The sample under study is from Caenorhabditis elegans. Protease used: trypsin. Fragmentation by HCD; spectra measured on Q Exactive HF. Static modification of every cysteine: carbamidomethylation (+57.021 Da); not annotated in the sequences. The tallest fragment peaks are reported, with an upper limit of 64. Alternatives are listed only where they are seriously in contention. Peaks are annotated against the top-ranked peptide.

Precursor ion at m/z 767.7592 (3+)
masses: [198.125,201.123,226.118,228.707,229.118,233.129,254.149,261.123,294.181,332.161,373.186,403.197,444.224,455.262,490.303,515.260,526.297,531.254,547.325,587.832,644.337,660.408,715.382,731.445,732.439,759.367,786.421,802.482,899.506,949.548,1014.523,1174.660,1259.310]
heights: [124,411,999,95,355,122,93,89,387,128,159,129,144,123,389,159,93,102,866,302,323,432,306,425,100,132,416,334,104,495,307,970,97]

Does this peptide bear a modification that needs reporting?
No modification to report.

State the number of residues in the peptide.
22 residues long.

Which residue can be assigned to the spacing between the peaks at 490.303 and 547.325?
Here the gap is 57.022, a match for glycine (G) with its residue mass of 57.021.

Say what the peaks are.
294.181	y2 +FK
490.303	y4 +PV
547.325	y5 +G
660.408	y6 +L
731.445	y7 +A
802.482	y8 +A
949.548	y9 +F
1174.660	y11 +PQ
587.832	y11^2+
229.118	b2 +VE
759.367	b7
1014.523	b10 +LAA
201.123	a2
198.125	int PQ-CO
226.118	int PQ
233.129	int PY-CO
254.149	int GPV
261.123	int PY
332.161	int PYA
373.186	int PQF
403.197	int PYAA
444.224	int PQFA
515.260	int PQFAA
531.254	int PYAAQ
644.337	int PYAAQL

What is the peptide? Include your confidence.
VEPYAAQLAAIPQFAALGPVFK
Confidence: confident

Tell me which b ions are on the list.
b2, b7 and b10.